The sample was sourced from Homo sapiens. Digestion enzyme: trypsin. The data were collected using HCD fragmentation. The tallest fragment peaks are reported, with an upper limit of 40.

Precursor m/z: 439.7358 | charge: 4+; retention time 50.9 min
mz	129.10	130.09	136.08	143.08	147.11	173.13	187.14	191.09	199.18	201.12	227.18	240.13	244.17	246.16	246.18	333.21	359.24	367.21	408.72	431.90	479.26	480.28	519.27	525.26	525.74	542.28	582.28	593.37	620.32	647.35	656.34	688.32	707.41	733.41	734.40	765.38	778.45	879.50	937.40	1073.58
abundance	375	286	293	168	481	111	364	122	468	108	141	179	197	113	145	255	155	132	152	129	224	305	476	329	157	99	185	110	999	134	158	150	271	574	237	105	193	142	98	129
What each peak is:
147.11  y1 +K
246.18  y2 +V
333.21  y3 +S
480.28  y4 +F
593.37  y5 +I
707.41  y6 +N
778.45  y7 +A
879.50  y8 +T
1073.58  y10 +GH
656.34  y12++ +HT
765.38  y14++ +SM
227.18  b2 +LL
525.26  b10++
582.28  b11++ +N
129.10  y1-H2O
130.09  y1-NH3
647.35  y12-H2O++
199.18  a2
173.13  internal LS-CO
201.12  internal LS
Peptide: LLSMHTGHTANIFSVK
Posterior probability: 99%
Modifications: none
Theoretical neutral mass: 1754.9138 Da
Taxon: Homo sapiens
Residues whose order the peaks leave open: S3-M4, H5-T6, G7-H8